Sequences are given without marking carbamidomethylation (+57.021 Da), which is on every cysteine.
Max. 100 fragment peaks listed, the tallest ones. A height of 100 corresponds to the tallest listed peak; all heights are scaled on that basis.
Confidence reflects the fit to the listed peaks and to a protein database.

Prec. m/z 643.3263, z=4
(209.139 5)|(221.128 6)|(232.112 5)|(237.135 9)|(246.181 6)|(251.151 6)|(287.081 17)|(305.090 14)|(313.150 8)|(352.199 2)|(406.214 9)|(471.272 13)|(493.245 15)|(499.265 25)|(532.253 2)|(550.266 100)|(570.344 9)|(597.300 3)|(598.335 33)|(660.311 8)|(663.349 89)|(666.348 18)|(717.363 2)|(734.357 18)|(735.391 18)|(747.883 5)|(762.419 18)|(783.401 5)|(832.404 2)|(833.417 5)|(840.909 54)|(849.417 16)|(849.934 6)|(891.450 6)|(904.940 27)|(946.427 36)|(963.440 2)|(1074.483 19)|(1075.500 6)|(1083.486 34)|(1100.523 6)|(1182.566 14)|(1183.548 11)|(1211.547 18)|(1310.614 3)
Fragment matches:
y2	246.181
y3	406.214
y4	493.245
y5	550.266
y6	663.349
y7	762.419
y13++	734.357
b4	499.265
b5	598.335
b6	735.391
b11++	666.348
b12++	747.883
b13++	783.401
b14++	840.909
b15++	904.940
y5-H2O	532.253
b14-NH3++	832.404
a2	221.128
a4	471.272
a5	570.344
internal HV-CO	209.139
internal HV	237.135
internal LH	251.151
internal GSC-H2O	287.081
internal GSC	305.090
internal TLH	352.199
internal PDRLD	597.300
Candidates, best first:
  FTLHVHPDRLDYADQVLGSCVK	secure, 99%
Molecular formula: C114H176N32O34S; Explained intensity: 72%; Precursor neutral mass: 2569.276 Da; Stretches of unproven order: F1-H4, P7-R9, L10-D11, V21-K22

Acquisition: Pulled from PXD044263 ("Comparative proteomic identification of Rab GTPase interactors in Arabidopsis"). The origin of the sample is Arabidopsis thaliana. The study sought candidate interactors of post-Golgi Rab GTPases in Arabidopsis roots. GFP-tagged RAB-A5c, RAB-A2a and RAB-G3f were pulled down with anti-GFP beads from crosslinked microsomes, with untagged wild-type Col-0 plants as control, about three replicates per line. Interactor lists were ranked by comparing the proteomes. Sample details: strain: Col-0; material: roots; treatment: naphthyl acetic acid; dose: 5 µM; time: 3 days after treatment (17 days growth); medium: 0.3x Murashige and Skoog, 1% sucrose, liquid; extract: anti-GFP co-immunoprecipitation of crosslinked microsomes. The digesting enzyme was trypsin. The measurements were made on Q Exactive.